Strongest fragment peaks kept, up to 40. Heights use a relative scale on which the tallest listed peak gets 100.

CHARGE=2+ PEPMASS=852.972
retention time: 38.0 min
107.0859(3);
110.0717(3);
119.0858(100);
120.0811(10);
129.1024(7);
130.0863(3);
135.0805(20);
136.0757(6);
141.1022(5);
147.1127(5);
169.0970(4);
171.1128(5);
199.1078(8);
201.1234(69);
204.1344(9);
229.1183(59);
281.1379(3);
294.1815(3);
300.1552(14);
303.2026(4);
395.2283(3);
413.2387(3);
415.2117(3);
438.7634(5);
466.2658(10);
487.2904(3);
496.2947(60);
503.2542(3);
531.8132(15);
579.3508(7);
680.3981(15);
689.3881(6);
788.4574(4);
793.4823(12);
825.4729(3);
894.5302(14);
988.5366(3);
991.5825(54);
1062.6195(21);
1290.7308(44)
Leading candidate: (+43.01)-ATAKDIAPTLTLYVGK (probable)
Modified residues: carbamylation on the N-terminus
Chemical formula: C77H129N19O24
Calculated monoisotopic mass: 1703.9458 Da
Matched intensity: 74%
Bond coverage: 11 of 15
Order not fixed by the main ion series: A1-K4, D5-I6
Marked peaks: 147.1127 -> y1, 204.1344 -> y2, 303.2026 -> y3, 466.2658 -> y4, 579.3508 -> y5, 680.3981 -> y6, 793.4823 -> y7, 894.5302 -> y8, 991.5825 -> y9, 496.2947 -> y9^2, 1062.6195 -> y10, 531.8132 -> y10^2, 1290.7308 -> y12, 129.1024 -> y1-H2O, 130.0863 -> y1-NH3, 438.7634 -> y8-H2O^2, 487.2904 -> y9-H2O^2, 141.1022 -> int AP-CO, 169.0970 -> int AP, 171.1128 -> int PT-CO, 199.1078 -> int PT, 201.1234 -> int DI-CO, 229.1183 -> int DI, 300.1552 -> int DIA, 413.2387 -> int PTLT, 689.3881 -> int PTLTLY, 136.0757 -> Imm-Y

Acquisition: The sample was taken from Homo sapiens. Sample details: material: blood plasma; clinical group: obesity; extract: undepleted plasma digest. For these spectra the fragmentation method was HCD.